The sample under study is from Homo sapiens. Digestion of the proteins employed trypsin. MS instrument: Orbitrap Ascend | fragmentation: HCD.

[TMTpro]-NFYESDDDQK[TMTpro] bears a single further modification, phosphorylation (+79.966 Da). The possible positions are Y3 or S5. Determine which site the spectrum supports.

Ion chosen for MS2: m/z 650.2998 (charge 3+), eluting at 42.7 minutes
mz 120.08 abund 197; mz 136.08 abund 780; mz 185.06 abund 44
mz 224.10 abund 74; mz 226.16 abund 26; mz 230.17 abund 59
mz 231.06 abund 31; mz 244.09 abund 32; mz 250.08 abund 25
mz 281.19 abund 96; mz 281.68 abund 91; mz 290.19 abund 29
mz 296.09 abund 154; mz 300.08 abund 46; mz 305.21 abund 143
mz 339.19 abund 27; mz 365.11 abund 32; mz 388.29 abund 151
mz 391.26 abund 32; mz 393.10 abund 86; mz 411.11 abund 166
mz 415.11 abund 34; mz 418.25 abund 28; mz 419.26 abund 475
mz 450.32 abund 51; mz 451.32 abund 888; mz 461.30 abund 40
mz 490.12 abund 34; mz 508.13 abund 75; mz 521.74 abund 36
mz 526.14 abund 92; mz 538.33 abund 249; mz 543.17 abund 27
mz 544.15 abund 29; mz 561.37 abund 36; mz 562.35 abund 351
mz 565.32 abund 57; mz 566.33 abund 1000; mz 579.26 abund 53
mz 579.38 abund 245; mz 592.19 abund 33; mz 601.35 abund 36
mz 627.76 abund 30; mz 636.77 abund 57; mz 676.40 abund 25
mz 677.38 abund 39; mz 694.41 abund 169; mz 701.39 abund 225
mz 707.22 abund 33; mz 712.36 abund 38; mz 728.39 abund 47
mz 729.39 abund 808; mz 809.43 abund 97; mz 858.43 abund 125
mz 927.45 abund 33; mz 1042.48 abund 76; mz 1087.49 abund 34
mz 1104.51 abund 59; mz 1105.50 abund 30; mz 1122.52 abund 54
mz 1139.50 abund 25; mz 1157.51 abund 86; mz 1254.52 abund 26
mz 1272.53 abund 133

For b3 at 729.39 and b4 at 858.43, S5 gives a match and placement on Y3 gives none. The residue carrying it is S5: [TMTpro]-NFYES[Phospho]DDDQK[TMTpro].

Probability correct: 0.99
Assigned peaks: 120.08 [imm(F)]; 136.08 [imm(Y)]; 226.16 [y1++]; 231.06 [int. DD]; 244.09 [int. DQ]; 281.68 [y2-NH3++]; 290.19 [y2++]; 305.21 [whole tag]; 339.19 [y3-NH3++]; 391.26 [a1]; 419.26 [b1]; 451.32 [y1]; 538.33 [a2]; 561.37 [y2-H2O]; 562.35 [y2-NH3]; 566.33 [b2]; 579.38 [y2]; 676.40 [y3-H2O]; 677.38 [y3-NH3]; 694.41 [y3]; 701.39 [a3]; 712.36 [b3-NH3]; 729.39 [b3]; 809.43 [y4]; 858.43 [b4]; 927.45 [b5-H3PO4]; 1042.48 [b6-H3PO4]; 1122.52 [y7-H3PO4]; 1157.51 [b7-H3PO4]; 1272.53 [b8-H3PO4]